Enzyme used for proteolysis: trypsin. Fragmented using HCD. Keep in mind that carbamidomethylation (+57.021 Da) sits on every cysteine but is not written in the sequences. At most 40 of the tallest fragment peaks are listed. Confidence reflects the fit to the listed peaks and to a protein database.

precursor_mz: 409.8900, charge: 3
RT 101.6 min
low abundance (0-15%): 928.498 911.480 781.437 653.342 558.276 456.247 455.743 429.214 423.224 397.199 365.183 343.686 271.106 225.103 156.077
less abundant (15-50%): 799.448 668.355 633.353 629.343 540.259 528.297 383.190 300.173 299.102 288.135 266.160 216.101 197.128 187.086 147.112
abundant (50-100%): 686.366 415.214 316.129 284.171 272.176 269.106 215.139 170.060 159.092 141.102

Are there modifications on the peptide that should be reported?
The answer is no.

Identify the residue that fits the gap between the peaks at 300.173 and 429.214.
Measured gap 129.041 versus residue mass 129.043: a match to glutamate (E).

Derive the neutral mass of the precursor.
1226.648 Da, from (m/z − 1.00728) × 3.

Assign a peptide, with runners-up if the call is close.
LWEIGTIMHK
Assignment confidence: 99%
Also possible: n/a

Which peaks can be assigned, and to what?
159.092 -> imm W, 686.366 -> y_6, 284.171 -> y_2, 215.139 -> internal TI, 415.214 -> y_3, 269.106 -> internal MH, 316.129 -> internal WE, 272.176 -> a_2, 799.448 -> y_7, 300.173 -> b_2, 528.297 -> y_4, 197.128 -> internal TI-18, 266.160 -> y_2-18, 668.355 -> y_6-18, 288.135 -> internal WE-28, 147.112 -> y_1, 629.343 -> y_5, 429.214 -> b_3, 456.247 -> y_8-18^2+ iso1, 781.437 -> y_7-18, 455.743 -> y_8-18^2+, 928.498 -> y_8, 343.686 -> y_6^2+, 911.480 -> y_8-17, 397.199 -> y_3-18

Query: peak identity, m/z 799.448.
That peak, m/z 799.448, is y_7: the last 7 residues (IGTIMHK), charge 1+.

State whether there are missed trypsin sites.
No missed cleavages.